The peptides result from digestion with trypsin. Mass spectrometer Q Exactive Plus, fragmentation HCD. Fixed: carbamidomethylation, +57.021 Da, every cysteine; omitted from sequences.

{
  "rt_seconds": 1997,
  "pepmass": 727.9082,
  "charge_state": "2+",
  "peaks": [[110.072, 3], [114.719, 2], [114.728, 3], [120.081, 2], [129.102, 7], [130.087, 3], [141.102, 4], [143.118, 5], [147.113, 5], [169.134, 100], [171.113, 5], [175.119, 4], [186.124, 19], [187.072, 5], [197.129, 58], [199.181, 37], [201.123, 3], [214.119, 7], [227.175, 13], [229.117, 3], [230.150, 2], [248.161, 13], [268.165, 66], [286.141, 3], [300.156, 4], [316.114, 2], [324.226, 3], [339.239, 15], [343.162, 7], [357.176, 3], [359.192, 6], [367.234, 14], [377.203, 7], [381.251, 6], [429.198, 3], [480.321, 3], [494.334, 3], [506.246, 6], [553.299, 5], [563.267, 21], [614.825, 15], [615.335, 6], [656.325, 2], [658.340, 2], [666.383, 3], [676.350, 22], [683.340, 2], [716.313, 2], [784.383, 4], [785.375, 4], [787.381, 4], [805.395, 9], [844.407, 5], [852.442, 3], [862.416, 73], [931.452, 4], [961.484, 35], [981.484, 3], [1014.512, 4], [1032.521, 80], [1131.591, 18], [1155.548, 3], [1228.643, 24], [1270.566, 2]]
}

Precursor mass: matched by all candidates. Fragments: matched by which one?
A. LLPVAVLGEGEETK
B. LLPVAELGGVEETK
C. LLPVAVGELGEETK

Final answer: C, LLPVAVGELGEETK.

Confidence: 0.99
Annotated peaks: 129.102 is y1-H2O | 130.087 is y1-NH3 | 143.118 is int(VA-CO) | 147.113 is y1 | 169.134 is int(PV-CO) | 171.113 is int(VA) | 187.072 is int(GE) | 197.129 is int(PV) | 199.181 is a2 | 227.175 is b2 | 230.150 is y2-H2O | 248.161 is y2 | 268.165 is int(PVA) | 286.141 is int(VGE) | 300.156 is int(GEL) | 316.114 is int(GEE) | 324.226 is b3 | 357.176 is int(AVGE) | 359.192 is y3-H2O | 367.234 is int(PVAV) | 377.203 is y3 | 381.251 is int(LPVA) | 429.198 is int(ELGE) | 494.334 is b5 | 506.246 is y4 | 553.299 is int(PVAVGE) | 563.267 is y5 | 614.825 is y12++ | 658.340 is y6-H2O | 676.350 is y6 | 787.381 is y7-H2O | 805.395 is y7 | 844.407 is y8-H2O | 862.416 is y8 | 961.484 is y9 | 1014.512 is y10-H2O | 1032.521 is y10 | 1131.591 is y11 | 1228.643 is y12